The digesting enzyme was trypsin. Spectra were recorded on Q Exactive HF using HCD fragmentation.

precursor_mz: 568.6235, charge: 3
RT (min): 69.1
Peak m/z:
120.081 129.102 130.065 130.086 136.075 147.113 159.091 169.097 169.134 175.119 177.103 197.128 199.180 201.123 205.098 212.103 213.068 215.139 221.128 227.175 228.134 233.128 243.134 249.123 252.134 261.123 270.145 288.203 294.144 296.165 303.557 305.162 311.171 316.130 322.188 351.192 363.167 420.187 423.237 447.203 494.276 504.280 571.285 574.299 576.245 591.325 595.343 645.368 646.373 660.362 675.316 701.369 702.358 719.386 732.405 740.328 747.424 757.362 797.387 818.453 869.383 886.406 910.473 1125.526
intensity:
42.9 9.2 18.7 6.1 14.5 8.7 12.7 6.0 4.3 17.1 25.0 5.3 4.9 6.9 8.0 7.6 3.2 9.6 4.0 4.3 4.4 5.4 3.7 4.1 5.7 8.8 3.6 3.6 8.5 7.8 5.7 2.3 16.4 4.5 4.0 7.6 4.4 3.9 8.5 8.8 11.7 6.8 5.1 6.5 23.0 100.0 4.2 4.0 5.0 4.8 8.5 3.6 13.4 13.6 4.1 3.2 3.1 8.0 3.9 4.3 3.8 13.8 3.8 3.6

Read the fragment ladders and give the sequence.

The neutral mass of the precursor (m/z 568.6235, 3+) is 1702.849 Da.

Reading from the C-terminal end, the y series starts at water plus a proton (19.018):
y1 175.119: +156.101 = R
y2 322.188: +147.069 = F
y3 423.237: +101.049 = T
y4 494.276: +71.039 = A
y5 591.325: +97.049 = P
y6 719.386: +128.061 = Q
y7 818.453: +99.067 = V
From the end of the y ladder to the whole peptide (MH+): 885.40 = a gap, not read here

b ladder from the N-terminus, baseline proton = 1.007:
b2 212.103: +211.096 = possibly N + P (order not shown)
b3 311.171: +99.068 = V
b5 571.285: +260.114 = possibly L/I + M(+15.99), or P + Y (order not shown)
b6 757.362: +186.077 = W
b7 886.406: +129.044 = E

Result: [gap 211.096]V[gap 260.114]WEVQPATFR, incomplete where a mass is shown.

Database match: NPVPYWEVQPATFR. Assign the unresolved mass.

211.096: NP, 211.096 by calculation
260.114: PY, 260.116 by calculation
Its calculated mass is 1702.847 Da, and the precursor gives 1702.849.

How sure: 0.99
Interpreted peaks:
imm(F)	120.081
imm(Y)	136.075
imm(W)	159.091
internal-PA	169.097
internal-PV-CO	169.134
y1	175.119
internal-PV	197.128
b2	212.103
internal-TF-CO	221.128
internal-VQ	228.134
internal-PY-CO	233.128
internal-TF	249.123
internal-PAT-H2O	252.134
internal-PY	261.123
internal-PAT	270.145
b3-NH3	294.144
y5++	296.165
y2-NH3	305.162
b3	311.171
internal-WE	316.130
y2	322.188
y6-H2O++	351.192
y3	423.237
internal-PYW	447.203
y4	494.276
b5	571.285
y5-NH3	574.299
internal-PYWE	576.245
y5	591.325
internal-PYWEV	675.316
y6-H2O	701.369
y6-NH3	702.358
y6	719.386
b6-NH3	740.328
b6	757.362
y7	818.453
b7-NH3	869.383
b7	886.406